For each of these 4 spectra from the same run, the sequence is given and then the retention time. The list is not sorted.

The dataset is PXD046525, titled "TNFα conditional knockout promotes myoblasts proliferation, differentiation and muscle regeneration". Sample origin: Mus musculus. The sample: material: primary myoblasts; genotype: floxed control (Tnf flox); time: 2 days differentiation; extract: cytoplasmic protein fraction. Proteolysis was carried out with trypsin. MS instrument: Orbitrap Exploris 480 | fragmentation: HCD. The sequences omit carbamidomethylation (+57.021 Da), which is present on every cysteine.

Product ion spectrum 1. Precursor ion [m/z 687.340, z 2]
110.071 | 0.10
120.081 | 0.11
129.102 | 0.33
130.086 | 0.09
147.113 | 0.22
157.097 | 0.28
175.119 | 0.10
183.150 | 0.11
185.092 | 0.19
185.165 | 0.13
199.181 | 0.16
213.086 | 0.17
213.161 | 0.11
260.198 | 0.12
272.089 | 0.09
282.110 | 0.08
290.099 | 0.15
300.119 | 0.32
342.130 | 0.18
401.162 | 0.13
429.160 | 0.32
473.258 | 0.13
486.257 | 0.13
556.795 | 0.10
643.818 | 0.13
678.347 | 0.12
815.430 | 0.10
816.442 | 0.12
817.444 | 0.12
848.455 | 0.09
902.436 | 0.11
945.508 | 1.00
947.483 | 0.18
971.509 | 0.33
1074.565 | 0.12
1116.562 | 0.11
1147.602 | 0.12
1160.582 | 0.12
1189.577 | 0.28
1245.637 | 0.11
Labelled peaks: 147.11 y1 +K | 260.20 y2 +L | 848.46 y7 | 945.51 y8 +P | 473.26 y8 2+ | 1189.58 y10 +DE | 643.82 y11 2+ +P | 185.09 b2 +SP | 300.12 b3 +D | 429.16 b4 +E | 129.10 y1-H2O | 130.09 y1-NH3 | 282.11 b3-H2O | 157.10 a2 | 213.09 internal-PD | 342.13 internal-PDE
Leading candidate: SPDEPMTNLELK
Posterior probability: 90%
Runners-up: none found
tR = 45.4 min

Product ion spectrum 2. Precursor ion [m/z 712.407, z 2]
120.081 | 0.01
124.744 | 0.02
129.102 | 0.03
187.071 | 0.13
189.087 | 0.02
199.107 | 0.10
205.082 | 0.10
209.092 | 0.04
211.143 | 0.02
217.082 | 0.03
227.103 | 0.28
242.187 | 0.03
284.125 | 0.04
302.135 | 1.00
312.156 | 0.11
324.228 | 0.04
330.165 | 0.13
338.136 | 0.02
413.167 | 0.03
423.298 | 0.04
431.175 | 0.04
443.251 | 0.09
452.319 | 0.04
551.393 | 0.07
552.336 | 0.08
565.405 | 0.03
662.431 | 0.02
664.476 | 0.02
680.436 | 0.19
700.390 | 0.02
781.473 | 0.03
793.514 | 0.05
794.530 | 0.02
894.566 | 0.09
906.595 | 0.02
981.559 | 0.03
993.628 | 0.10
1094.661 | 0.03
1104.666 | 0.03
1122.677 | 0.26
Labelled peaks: 205.08 y2 +EG | 302.14 y3 +P | 431.18 y4 +E | 981.56 y9 | 1094.66 y10 +I | 217.08 b2 +DT | 330.17 b3 +I | 443.25 b4 +I | 781.47 b7 +KPL | 894.57 b8 +L | 993.63 b9 +V | 1122.68 b10 +E | 187.07 y2-H2O | 284.13 y3-H2O | 413.17 y4-H2O | 312.16 b3-H2O | 1104.67 b10-H2O | 189.09 a2 | 199.11 internal-EP-CO | 209.09 internal-EP-H2O | 211.14 internal-PL | 227.10 internal-EP | 242.19 internal-IK | 324.23 internal-PLL | 423.30 internal-PLLV | 552.34 internal-PLLVE
Leading candidate: DTIIKPLLVEPEG
Posterior probability: 99%
Runners-up: none found
tR = 73.8 min

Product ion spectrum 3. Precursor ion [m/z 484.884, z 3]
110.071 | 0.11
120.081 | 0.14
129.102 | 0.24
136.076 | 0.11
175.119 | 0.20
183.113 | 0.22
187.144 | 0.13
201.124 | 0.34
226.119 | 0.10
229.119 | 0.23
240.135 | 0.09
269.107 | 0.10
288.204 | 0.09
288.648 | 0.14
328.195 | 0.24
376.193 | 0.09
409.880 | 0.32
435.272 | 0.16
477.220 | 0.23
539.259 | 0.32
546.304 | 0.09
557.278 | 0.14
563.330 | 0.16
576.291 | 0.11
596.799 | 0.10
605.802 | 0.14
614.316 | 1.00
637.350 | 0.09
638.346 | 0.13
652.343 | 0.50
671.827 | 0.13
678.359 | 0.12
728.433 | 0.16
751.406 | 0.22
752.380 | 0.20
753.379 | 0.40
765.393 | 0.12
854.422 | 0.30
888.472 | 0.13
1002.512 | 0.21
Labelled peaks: 175.12 y1 +R | 288.20 y2 +L | 435.27 y3 +F | 563.33 y4 +Q | 678.36 y5 +D | 765.39 y6 +S | 269.11 b2 +MH | 546.30 y4-NH3 | 110.07 Imm-H | 120.08 Imm-F
Leading candidate: MHCGTTSDQFLR
Posterior probability: 99%
Runners-up: none found
tR = 20.4 min

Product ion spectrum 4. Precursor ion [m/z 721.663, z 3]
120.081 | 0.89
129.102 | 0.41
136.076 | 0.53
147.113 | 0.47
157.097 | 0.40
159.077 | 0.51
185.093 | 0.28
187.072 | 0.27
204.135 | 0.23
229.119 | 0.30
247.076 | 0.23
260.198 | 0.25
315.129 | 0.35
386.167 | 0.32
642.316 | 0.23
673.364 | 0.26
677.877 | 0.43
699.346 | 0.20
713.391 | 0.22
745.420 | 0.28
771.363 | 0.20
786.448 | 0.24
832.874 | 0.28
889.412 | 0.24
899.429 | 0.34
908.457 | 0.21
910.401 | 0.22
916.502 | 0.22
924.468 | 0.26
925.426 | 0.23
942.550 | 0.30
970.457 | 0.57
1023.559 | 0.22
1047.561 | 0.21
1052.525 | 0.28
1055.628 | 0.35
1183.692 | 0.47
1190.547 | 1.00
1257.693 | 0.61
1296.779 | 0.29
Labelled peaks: 147.11 y1 +K | 642.32 y5 | 771.36 y6 +E | 899.43 y7 +Q | 970.46 y8 +A | 1190.55 y10 +GY | 832.87 y14 2+ | 889.41 y15 2+ +I | 187.07 b2 +N(+0.98)A | 315.13 b3 +Q | 386.17 b4 +A | 129.10 y1-H2O | 159.08 a2 | 136.08 Imm-Y
Leading candidate: N(+0.98)AQAIEDMVGYAQETQHEK
Posterior probability: 98%
Runners-up: none found
tR = 65.4 min